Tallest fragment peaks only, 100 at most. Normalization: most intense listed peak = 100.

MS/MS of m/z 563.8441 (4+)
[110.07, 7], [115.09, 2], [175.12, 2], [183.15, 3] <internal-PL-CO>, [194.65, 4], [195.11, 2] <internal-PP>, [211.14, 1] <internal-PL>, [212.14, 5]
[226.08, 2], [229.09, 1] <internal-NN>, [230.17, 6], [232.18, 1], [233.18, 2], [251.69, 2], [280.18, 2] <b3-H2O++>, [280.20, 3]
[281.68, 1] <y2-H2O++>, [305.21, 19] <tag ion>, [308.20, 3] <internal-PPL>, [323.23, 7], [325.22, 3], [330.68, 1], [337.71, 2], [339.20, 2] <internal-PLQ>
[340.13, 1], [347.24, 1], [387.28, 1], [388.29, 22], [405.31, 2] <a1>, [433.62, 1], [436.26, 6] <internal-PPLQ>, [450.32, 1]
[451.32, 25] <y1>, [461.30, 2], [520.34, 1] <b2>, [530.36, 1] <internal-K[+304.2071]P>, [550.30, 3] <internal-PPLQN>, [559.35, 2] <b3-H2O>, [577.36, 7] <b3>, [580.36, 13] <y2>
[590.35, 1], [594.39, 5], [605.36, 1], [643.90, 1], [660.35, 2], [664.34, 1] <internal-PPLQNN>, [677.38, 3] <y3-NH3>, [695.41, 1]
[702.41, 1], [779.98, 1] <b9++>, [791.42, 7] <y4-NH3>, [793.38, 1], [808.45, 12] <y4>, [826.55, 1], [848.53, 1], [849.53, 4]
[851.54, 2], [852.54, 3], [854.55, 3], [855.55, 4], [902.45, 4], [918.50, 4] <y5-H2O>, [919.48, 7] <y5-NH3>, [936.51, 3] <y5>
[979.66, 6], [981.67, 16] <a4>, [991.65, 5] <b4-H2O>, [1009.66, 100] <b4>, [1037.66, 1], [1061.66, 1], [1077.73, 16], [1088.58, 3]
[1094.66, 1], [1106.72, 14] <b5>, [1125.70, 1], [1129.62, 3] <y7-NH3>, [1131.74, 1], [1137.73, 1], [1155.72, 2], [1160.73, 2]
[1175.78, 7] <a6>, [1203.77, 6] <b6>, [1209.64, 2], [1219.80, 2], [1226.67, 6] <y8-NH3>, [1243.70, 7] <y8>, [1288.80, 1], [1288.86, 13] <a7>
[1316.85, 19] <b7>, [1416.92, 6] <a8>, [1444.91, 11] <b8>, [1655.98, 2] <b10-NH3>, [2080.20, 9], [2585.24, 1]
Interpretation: K[+304.2071]SGK[+304.2071]PPLQNNEK[+304.2071]
Assignment confidence: 90%
Runners-up: [+304.2071]-KSGK[+304.2071]PPLQNNEK[+304.2071] [10%]
The fragments leave the site open.
Error: +0.1 ppm; Cleavages seen: 10 of 11; Precursor neutral mass: 2251.347 Da

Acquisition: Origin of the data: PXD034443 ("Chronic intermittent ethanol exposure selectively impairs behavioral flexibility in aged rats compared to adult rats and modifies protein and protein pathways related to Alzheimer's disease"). The material is from Rattus norvegicus. Sample conditions: material: hippocampus; time: young adult (8 weeks old at start); tmt mix: ethanol gavage and water gavage rats; fraction: 9. Peptides were produced with trypsin as the protease. The data come from Q Exactive HF.